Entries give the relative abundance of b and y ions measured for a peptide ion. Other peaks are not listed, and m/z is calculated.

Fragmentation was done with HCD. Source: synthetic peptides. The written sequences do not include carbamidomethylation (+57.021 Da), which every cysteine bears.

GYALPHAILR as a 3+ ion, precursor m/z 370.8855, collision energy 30
-----
- 175.119	24 y1
- 221.092	10 b2
- 288.203	6 y2
- 305.195	89 y5++
- 353.722	100 y6++
- 401.287	15 y3
- 410.264	4 y7++
- 445.782	5 y8++
- 472.324	75 y4
- 609.383	32 y5
- 706.436	55 y6
-----

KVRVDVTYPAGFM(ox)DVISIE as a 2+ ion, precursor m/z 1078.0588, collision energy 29
-----
- 148.060	6 y1
- 261.145	13 y2
- 461.261	10 y4
- 598.367	19 b5
- 667.367	7 b12++
- 697.436	14 b6
- 740.884	11 b13++
- 798.398	72 b14++
- 847.932	91 b15++
- 904.474	80 b16++
- 947.990	37 b17++
- 961.547	100 b8
- 1004.532	30 b18++
- 1058.599	9 b9
- 1129.636	20 b10
- 1194.571	25 y11
- 1333.726	8 b12
-----

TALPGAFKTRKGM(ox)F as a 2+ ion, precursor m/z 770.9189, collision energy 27
-----
- 173.092	15 b2
- 286.176	7 b3
- 586.351	2 b11++
- 628.334	100 y11++
- 654.339	1 y5
- 684.876	19 y12++
- 688.379	4 b13++
- 720.395	2 y13++
- 755.387	3 y6
- 883.482	3 y7
- 1030.550	6 y8
- 1158.609	2 y10
- 1255.662	20 y11
-----

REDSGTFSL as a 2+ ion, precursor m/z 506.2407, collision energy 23
-----
- 132.102	43 y1
- 219.134	68 y2
- 366.202	8 y3
- 397.177	6 b7++
- 401.178	3 b3
- 440.693	21 b8++
- 545.231	4 b5
- 646.279	30 b6
- 793.348	100 b7
- 880.380	45 b8
-----

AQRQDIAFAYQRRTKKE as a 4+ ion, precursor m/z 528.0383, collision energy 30
-----
- 148.060	7 y1
- 178.606	1 b3++
- 200.103	5 b2
- 242.635	1 b4++
- 276.155	1 y2
- 300.148	27 b5++
- 356.204	2 b3
- 356.690	8 b6++
- 392.209	3 b7++
- 393.891	1 y9+++
- 442.914	8 y10+++
- 465.743	1 b8++
- 466.593	12 y11+++
- 473.283	1 y7++
- 484.263	2 b4
- 504.288	7 y12+++
- 505.298	1 y4
- 535.618	1 b13+++
- 542.630	1 y13+++
- 554.815	6 y8++
- 585.316	1 y14+++
- 590.333	23 y9++
- 599.290	41 b5
- 611.999	3 b15+++
- 637.350	27 y15+++
- 654.698	16 b16+++
- 663.867	65 y10++
- 680.036	15 y16+++
- 699.386	100 y11++
- 712.374	10 b6
- 755.928	6 y12++
- 783.411	5 b7
- 813.442	2 y13++
- 877.471	1 y14++
-----